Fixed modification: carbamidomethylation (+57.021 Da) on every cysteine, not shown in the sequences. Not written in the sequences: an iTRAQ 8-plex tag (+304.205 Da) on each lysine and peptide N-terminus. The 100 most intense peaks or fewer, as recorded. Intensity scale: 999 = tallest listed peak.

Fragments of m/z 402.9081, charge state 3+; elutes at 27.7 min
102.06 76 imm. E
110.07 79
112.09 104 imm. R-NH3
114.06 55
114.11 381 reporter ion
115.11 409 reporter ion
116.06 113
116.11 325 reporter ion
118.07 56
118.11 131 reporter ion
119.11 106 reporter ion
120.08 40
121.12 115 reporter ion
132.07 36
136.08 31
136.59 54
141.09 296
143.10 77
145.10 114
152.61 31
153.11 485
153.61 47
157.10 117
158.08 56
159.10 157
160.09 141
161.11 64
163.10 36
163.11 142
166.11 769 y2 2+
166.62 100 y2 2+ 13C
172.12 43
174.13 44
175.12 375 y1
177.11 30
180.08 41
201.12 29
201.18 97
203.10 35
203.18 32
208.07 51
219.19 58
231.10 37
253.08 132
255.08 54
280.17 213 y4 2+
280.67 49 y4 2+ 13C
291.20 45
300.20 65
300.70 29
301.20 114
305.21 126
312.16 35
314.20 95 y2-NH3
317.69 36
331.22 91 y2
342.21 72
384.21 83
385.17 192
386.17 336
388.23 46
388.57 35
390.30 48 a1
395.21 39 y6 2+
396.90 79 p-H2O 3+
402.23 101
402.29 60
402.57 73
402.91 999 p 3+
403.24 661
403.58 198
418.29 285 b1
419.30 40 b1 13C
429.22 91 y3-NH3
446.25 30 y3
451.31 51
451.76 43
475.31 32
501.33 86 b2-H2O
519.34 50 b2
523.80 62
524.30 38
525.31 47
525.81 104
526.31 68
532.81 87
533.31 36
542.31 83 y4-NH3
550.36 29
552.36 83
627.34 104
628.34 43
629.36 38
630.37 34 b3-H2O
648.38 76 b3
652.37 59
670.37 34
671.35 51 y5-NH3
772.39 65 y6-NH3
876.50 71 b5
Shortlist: {"LTELDRR": 0.99}
Formula: C44[13C]7H91N16[15N]O16
Theoretical neutral mass: 1205.7035 Da
Precursor error: -0.8 ppm
Intensity explained: 47%
Backbone bonds with an ion: 6 of 6
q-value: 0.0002
Protein: Putative vesicle-associated membrane protein 2 (C7M84_013146, A0A423SWS5)
Residues: 49-55
Organism: Penaeus vannamei

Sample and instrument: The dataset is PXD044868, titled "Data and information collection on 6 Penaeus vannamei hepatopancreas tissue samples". Taxonomy: Penaeus vannamei. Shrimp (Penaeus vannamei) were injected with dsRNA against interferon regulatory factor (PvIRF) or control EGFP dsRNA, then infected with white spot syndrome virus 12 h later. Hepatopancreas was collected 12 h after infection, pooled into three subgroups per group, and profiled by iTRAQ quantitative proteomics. The sample: material: hepatopancreas; treatment: white spot syndrome virus infection; time: 12 h post infection. Enzymatic digestion was performed using trypsin. Acquired on Q Exactive HF.